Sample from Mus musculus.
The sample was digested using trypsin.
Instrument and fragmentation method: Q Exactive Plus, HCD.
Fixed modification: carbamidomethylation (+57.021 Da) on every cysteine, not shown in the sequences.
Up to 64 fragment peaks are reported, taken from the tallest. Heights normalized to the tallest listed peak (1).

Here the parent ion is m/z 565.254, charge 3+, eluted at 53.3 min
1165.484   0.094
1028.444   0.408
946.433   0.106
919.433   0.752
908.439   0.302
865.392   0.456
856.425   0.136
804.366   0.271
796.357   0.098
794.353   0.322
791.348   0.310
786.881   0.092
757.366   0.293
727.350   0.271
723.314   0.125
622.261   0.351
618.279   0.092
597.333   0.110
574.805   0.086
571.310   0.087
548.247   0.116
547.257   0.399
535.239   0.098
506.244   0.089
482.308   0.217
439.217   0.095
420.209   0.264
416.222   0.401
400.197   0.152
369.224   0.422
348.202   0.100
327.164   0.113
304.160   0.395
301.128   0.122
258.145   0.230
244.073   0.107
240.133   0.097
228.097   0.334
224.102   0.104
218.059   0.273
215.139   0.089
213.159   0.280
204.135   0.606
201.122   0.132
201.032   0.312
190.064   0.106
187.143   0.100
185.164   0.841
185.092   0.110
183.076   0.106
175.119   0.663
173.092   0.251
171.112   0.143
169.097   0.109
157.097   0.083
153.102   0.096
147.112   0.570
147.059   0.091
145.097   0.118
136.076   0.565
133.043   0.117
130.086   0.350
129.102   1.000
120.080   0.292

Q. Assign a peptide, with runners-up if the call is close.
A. GCTPLHYAATSDTDGK, 0.99

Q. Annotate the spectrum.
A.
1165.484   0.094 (none)
1028.444   0.408 (y10+)
946.433   0.106 (none)
919.433   0.752 (none)
908.439   0.302 (none)
865.392   0.456 (y9+)
856.425   0.136 (none)
804.366   0.271 (none)
796.357   0.098 (none)
794.353   0.322 (y8+)
791.348   0.310 (none)
786.881   0.092 (none)
757.366   0.293 (none)
727.350   0.271 (none)
723.314   0.125 (y7+)
622.261   0.351 (y6+)
618.279   0.092 (none)
597.333   0.110 (none)
574.805   0.086 (none)
571.310   0.087 (none)
548.247   0.116 (none)
547.257   0.399 (none)
535.239   0.098 (y5+)
506.244   0.089 (none)
482.308   0.217 (none)
439.217   0.095 (none)
420.209   0.264 (y4+)
416.222   0.401 (none)
400.197   0.152 (none)
369.224   0.422 (none)
348.202   0.100 (internal PLH)
327.164   0.113 (none)
304.160   0.395 (none)
301.128   0.122 (none)
258.145   0.230 (none)
244.073   0.107 (none)
240.133   0.097 (none)
228.097   0.334 (none)
224.102   0.104 (none)
218.059   0.273 (b2+)
215.139   0.089 (none)
213.159   0.280 (none)
204.135   0.606 (y2+)
201.122   0.132 (none)
201.032   0.312 (none)
190.064   0.106 (a2+)
187.143   0.100 (none)
185.164   0.841 (none)
185.092   0.110 (none)
183.076   0.106 (none)
175.119   0.663 (none)
173.092   0.251 (none)
171.112   0.143 (none)
169.097   0.109 (none)
157.097   0.083 (none)
153.102   0.096 (none)
147.112   0.570 (y1+)
147.059   0.091 (none)
145.097   0.118 (none)
136.076   0.565 (imm. Y)
133.043   0.117 (imm. C(cam))
130.086   0.350 (y1-NH3+)
129.102   1.000 (y1-H2O+)
120.080   0.292 (none)

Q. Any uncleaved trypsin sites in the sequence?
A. Zero missed sites.

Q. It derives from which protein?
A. Serine/threonine-protein phosphatase 6 regulatory ankyrin repeat subunit A (Ankrd28, Q505D1), residues 471 to 486.

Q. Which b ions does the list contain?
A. b2.

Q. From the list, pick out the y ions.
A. y1, y2, y4, y5, y6, y7, y8, y9 and y10.